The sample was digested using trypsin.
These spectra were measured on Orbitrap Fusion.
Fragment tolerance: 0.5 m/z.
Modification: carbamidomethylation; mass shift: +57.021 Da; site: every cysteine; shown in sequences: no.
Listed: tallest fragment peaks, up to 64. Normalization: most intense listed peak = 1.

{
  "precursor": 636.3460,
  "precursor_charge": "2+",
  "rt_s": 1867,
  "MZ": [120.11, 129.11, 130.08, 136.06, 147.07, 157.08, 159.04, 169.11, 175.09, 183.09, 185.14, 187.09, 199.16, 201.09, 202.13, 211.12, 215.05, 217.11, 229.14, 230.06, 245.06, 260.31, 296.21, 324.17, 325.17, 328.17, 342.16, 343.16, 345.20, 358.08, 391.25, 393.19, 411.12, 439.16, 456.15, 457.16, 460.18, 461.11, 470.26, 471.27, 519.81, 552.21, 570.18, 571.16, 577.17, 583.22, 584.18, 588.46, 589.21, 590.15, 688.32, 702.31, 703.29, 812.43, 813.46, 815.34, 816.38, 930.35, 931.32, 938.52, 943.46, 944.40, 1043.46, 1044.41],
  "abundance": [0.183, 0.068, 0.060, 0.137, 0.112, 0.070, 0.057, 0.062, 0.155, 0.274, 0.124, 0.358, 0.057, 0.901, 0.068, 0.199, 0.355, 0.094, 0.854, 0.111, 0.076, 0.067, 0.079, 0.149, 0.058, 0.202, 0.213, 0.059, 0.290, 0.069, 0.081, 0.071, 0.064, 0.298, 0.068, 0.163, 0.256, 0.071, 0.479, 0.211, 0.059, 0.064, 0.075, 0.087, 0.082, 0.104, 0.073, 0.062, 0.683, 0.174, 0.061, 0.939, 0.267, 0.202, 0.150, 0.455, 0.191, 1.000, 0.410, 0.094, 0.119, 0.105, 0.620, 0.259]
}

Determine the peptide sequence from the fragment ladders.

At charge 2+, a precursor m/z of 636.3460 gives a neutral mass of 1270.677 Da.

We read the y series from the C-terminus, starting from water plus a proton (19.018):
y1 175.09: +156.07 = R
y3 345.20: +170.11 = a gap that may be A + V, or G + L/I (this step gives no order)
y4 460.18: +114.98 = D
y5 589.21: +129.03 = E
y6 702.31: +113.10 = L/I
y7 815.34: +113.03 = L/I
y8 930.35: +115.01 = D
y9 1043.46: +113.11 = L/I
Taking the last y ion from MH+ leaves 228.22 = a gap that may be D + L/I, or E + V, or M + P, or N + N (this step gives no order)

b-ion series, N-terminus onward, starting at 1.007 (a proton):
b2 229.14: +228.13 = a gap that may be D + L/I, or E + V, or M + P, or N + N (this step gives no order)
b3 342.16: +113.02 = L/I
b4 457.16: +115.00 = D
b5 570.18: +113.02 = L/I
b7 812.43: +242.25 = a gap that may be E + L/I, or K/Q + N (this step gives no order)

Partial sequence: (228.13 Da)LDLLED(170.11 Da)R. Read L as L or I.

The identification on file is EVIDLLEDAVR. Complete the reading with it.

EV weighs 228.111, for the gap of 228.13.
AV weighs 170.106, for the gap of 170.11.
Its calculated mass is 1270.677 Da, and the precursor gives 1270.677.

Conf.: firm
Identified fragments: y1-H2O at 157.08, y1 at 175.09, a2 at 201.09, b2-H2O at 211.12, b2 at 229.14, b3-H2O at 324.17, y3-NH3 at 328.17, b3 at 342.16, y3 at 345.20, b4-H2O at 439.16, b4 at 457.16, y4 at 460.18, y4 iso1 at 461.11, b5-H2O at 552.21, b5 at 570.18, y5 at 589.21, y5 iso1 at 590.15, y6 at 702.31, y6 iso1 at 703.29, b7 at 812.43, y7 at 815.34, y7 iso1 at 816.38, y8 at 930.35, y8 iso1 at 931.32, y9 at 1043.46, y9 iso1 at 1044.41